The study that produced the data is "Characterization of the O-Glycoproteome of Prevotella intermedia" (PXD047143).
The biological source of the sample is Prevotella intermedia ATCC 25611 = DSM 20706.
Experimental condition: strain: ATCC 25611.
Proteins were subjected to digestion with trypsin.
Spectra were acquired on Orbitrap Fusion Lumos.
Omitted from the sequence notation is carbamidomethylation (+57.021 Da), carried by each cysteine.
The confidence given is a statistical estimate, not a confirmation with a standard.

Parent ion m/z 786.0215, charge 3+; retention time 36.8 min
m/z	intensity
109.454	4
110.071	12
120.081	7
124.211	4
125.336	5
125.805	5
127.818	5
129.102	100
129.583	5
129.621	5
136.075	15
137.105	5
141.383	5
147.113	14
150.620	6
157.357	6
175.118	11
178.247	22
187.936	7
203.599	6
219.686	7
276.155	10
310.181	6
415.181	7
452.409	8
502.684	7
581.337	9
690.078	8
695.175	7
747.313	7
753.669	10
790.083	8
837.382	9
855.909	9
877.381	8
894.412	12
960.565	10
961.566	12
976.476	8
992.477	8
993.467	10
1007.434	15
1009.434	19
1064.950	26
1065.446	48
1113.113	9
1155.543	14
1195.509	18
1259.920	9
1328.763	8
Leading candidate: VKDGGFFLCHWDGTTETEEK (fairly confident)
PTMs: only the fixed ones | Precursor mass error: -2.2 ppm | Backbone bonds with an ion: 8 of 19 | Source protein: Proline--tRNA ligase (proS, A0A2M8M3A4) | Protein positions: 434-453 | Protein's organism: Prevotella intermedia | Order not shown by the fragments: V1-K2, G4-H10, T14-E18
Labelled peaks: 110.071 (immonium H), 120.081 (immonium F), 129.102 (y1-H2O), 147.113 (y1), 276.155 (y2), 837.382 (y7), 877.381 (y8-NH3), 894.412 (y8), 1007.434 (y17 2+), 1009.434 (y9), 1064.950 (y18 2+), 1065.446 (y18 2+ isotope), 1195.509 (y10)